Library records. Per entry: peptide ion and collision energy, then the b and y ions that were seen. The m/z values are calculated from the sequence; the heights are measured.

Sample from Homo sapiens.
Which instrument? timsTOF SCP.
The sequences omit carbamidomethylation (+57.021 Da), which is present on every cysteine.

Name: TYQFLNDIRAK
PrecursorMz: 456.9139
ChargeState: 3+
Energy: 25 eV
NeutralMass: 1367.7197
peak_list:
  - mass: 265.118
    RelativeIntensity: 41
    ion: "b2"
  - mass: 301.685
    RelativeIntensity: 52
    ion: "y5++"
  - mass: 358.706
    RelativeIntensity: 53
    ion: "y6++"
  - mass: 374.251
    RelativeIntensity: 58
    ion: "y3"
  - mass: 393.177
    RelativeIntensity: 46
    ion: "b3"
  - mass: 487.335
    RelativeIntensity: 56
    ion: "y4"
  - mass: 488.782
    RelativeIntensity: 66
    ion: "y8++"
  - mass: 552.812
    RelativeIntensity: 63
    ion: "y9++"
  - mass: 602.362
    RelativeIntensity: 100
    ion: "y5"
  - mass: 716.405
    RelativeIntensity: 41
    ion: "y6"
  - mass: 829.489
    RelativeIntensity: 23
    ion: "y7"
  - mass: 976.557
    RelativeIntensity: 14
    ion: "y8"

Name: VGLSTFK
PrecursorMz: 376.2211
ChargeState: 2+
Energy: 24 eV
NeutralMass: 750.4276
peak_list:
  - mass: 294.181
    RelativeIntensity: 58
    ion: "y2"
  - mass: 395.229
    RelativeIntensity: 47
    ion: "y3"
  - mass: 482.261
    RelativeIntensity: 35
    ion: "y4"
  - mass: 595.345
    RelativeIntensity: 41
    ion: "y5"
  - mass: 652.366
    RelativeIntensity: 100
    ion: "y6"

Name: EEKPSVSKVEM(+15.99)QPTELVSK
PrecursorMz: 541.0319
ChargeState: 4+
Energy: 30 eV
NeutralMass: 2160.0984
peak_list:
  - mass: 286.140
    RelativeIntensity: 62
    ion: "b5++"
  - mass: 333.213
    RelativeIntensity: 53
    ion: "y3"
  - mass: 387.224
    RelativeIntensity: 91
    ion: "y7++"
  - mass: 446.297
    RelativeIntensity: 57
    ion: "y4"
  - mass: 484.240
    RelativeIntensity: 85
    ion: "b4"
  - mass: 571.272
    RelativeIntensity: 76
    ion: "b5"
  - mass: 575.340
    RelativeIntensity: 100
    ion: "y5"
  - mass: 630.811
    RelativeIntensity: 77
    ion: "b11++"
  - mass: 676.388
    RelativeIntensity: 64
    ion: "y6"
  - mass: 694.840
    RelativeIntensity: 73
    ion: "b12++"
  - mass: 757.373
    RelativeIntensity: 49
    ion: "b7"
  - mass: 773.440
    RelativeIntensity: 100
    ion: "y7"
  - mass: 885.468
    RelativeIntensity: 21
    ion: "b8"
  - mass: 1048.534
    RelativeIntensity: 32
    ion: "y9"

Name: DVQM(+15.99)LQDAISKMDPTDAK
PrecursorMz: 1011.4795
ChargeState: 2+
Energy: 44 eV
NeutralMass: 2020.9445
peak_list:
  - mass: 434.225
    RelativeIntensity: 100
    ion: "y4"
  - mass: 490.197
    RelativeIntensity: 54
    ion: "b4"
  - mass: 531.277
    RelativeIntensity: 50
    ion: "y5"
  - mass: 603.281
    RelativeIntensity: 86
    ion: "b5"
  - mass: 777.345
    RelativeIntensity: 48
    ion: "y7"
  - mass: 905.440
    RelativeIntensity: 36
    ion: "y8"
  - mass: 992.472
    RelativeIntensity: 38
    ion: "y9"
  - mass: 1105.556
    RelativeIntensity: 9
    ion: "y10"
  - mass: 1117.519
    RelativeIntensity: 64
    ion: "b10"

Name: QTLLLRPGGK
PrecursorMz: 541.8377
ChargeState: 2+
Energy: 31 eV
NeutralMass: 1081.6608
peak_list:
  - mass: 230.114
    RelativeIntensity: 71
    ion: "b2"
  - mass: 358.208
    RelativeIntensity: 50
    ion: "y4"
  - mass: 514.310
    RelativeIntensity: 45
    ion: "y5"
  - mass: 627.394
    RelativeIntensity: 91
    ion: "y6"
  - mass: 725.467
    RelativeIntensity: 100
    ion: "b6"
  - mass: 740.478
    RelativeIntensity: 84
    ion: "y7"
  - mass: 853.562
    RelativeIntensity: 39
    ion: "y8"
  - mass: 954.609
    RelativeIntensity: 25
    ion: "y9"

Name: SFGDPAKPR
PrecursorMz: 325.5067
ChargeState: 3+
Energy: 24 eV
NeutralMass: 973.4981
peak_list:
  - mass: 272.172
    RelativeIntensity: 39
    ion: "y2"
  - mass: 284.682
    RelativeIntensity: 59
    ion: "y5++"
  - mass: 400.267
    RelativeIntensity: 75
    ion: "y3"
  - mass: 471.304
    RelativeIntensity: 100
    ion: "y4"
  - mass: 568.357
    RelativeIntensity: 70
    ion: "y5"

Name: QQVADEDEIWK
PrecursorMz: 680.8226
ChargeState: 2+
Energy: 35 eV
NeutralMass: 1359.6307
peak_list:
  - mass: 257.124
    RelativeIntensity: 61
    ion: "b2"
  - mass: 333.192
    RelativeIntensity: 100
    ion: "y2"
  - mass: 356.193
    RelativeIntensity: 56
    ion: "b3"
  - mass: 427.230
    RelativeIntensity: 59
    ion: "b4"
  - mass: 446.276
    RelativeIntensity: 57
    ion: "y3"
  - mass: 575.319
    RelativeIntensity: 73
    ion: "y4"
  - mass: 671.299
    RelativeIntensity: 73
    ion: "b6"
  - mass: 690.346
    RelativeIntensity: 58
    ion: "y5"
  - mass: 819.388
    RelativeIntensity: 63
    ion: "y6"
  - mass: 934.415
    RelativeIntensity: 69
    ion: "y7"
  - mass: 1005.452
    RelativeIntensity: 61
    ion: "y8"
  - mass: 1028.453
    RelativeIntensity: 14
    ion: "b9"
  - mass: 1104.521
    RelativeIntensity: 46
    ion: "y9"
  - mass: 1232.579
    RelativeIntensity: 51
    ion: "y10"

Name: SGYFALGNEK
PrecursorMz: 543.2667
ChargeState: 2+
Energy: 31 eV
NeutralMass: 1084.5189
peak_list:
  - mass: 308.124
    RelativeIntensity: 100
    ion: "b3"
  - mass: 390.198
    RelativeIntensity: 44
    ion: "y3"
  - mass: 447.220
    RelativeIntensity: 75
    ion: "y4"
  - mass: 560.304
    RelativeIntensity: 37
    ion: "y5"
  - mass: 631.341
    RelativeIntensity: 89
    ion: "y6"
  - mass: 639.314
    RelativeIntensity: 54
    ion: "b6"
  - mass: 778.409
    RelativeIntensity: 56
    ion: "y7"
  - mass: 941.473
    RelativeIntensity: 73
    ion: "y8"

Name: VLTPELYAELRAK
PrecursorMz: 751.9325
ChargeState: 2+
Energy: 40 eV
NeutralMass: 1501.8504
peak_list:
  - mass: 213.160
    RelativeIntensity: 55
    ion: "b2"
  - mass: 314.207
    RelativeIntensity: 68
    ion: "b3"
  - mass: 616.378
    RelativeIntensity: 100
    ion: "y5"
  - mass: 653.387
    RelativeIntensity: 21
    ion: "b6"
  - mass: 687.415
    RelativeIntensity: 29
    ion: "y6"
  - mass: 816.450
    RelativeIntensity: 32
    ion: "b7"
  - mass: 850.478
    RelativeIntensity: 41
    ion: "y7"
  - mass: 963.562
    RelativeIntensity: 25
    ion: "y8"
  - mass: 1092.605
    RelativeIntensity: 30
    ion: "y9"
  - mass: 1189.658
    RelativeIntensity: 21
    ion: "y10"

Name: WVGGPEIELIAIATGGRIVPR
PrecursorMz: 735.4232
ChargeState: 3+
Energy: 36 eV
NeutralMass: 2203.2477
peak_list:
  - mass: 286.155
    RelativeIntensity: 69
    ion: "b2"
  - mass: 343.176
    RelativeIntensity: 58
    ion: "b3"
  - mass: 520.322
    RelativeIntensity: 96
    ion: "y10++"
  - mass: 555.841
    RelativeIntensity: 62
    ion: "y11++"
  - mass: 612.383
    RelativeIntensity: 77
    ion: "y12++"
  - mass: 626.293
    RelativeIntensity: 46
    ion: "b6"
  - mass: 668.925
    RelativeIntensity: 100
    ion: "y13++"
  - mass: 733.446
    RelativeIntensity: 7
    ion: "y14++"
  - mass: 789.988
    RelativeIntensity: 91
    ion: "y15++"
  - mass: 854.509
    RelativeIntensity: 68
    ion: "y16++"
  - mass: 903.036
    RelativeIntensity: 38
    ion: "y17++"
  - mass: 926.553
    RelativeIntensity: 49
    ion: "y9"
  - mass: 931.547
    RelativeIntensity: 53
    ion: "y18++"
  - mass: 960.057
    RelativeIntensity: 66
    ion: "y19++"
  - mass: 967.049
    RelativeIntensity: 5
    ion: "b19++"
  - mass: 1009.591
    RelativeIntensity: 65
    ion: "y20++"